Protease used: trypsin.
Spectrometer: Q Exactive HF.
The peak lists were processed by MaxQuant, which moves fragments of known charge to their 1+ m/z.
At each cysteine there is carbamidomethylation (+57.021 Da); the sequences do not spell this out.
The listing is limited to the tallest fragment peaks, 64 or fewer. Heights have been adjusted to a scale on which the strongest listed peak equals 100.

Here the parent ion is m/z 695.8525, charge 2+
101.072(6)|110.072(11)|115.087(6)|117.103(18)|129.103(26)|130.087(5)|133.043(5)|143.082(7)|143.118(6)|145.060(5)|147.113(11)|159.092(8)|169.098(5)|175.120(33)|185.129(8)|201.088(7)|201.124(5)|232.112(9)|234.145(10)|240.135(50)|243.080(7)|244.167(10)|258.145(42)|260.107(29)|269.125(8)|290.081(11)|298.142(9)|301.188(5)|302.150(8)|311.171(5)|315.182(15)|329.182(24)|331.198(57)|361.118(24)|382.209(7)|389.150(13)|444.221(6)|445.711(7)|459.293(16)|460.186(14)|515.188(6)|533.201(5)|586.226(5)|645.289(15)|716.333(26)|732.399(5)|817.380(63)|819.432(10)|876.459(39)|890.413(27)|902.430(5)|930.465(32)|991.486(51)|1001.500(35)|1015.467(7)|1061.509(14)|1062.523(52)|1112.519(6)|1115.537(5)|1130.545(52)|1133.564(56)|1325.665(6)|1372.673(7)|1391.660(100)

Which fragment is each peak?
y1 +K at 147.113 | y2 +S at 234.145 | y3 +P at 331.198 | y4 +K at 459.293 | y6 +SW at 732.399 | y7 +S at 819.432 | y8 +G at 876.459 | y9 +D at 991.486 | y10 +A at 1062.523 | y11 +A at 1133.564 | b2 +GS at 145.060 | b3 +I at 258.145 | b4 +A at 329.182 | y1-H2O at 129.103 | y1-NH3 at 130.087 | b3-H2O at 240.135 | b4-H2O at 311.171 | b5-H2O at 382.209 | a4 at 301.188 | imm. W at 159.092

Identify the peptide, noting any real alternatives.
GSIAADGSSWKPSK [0.99]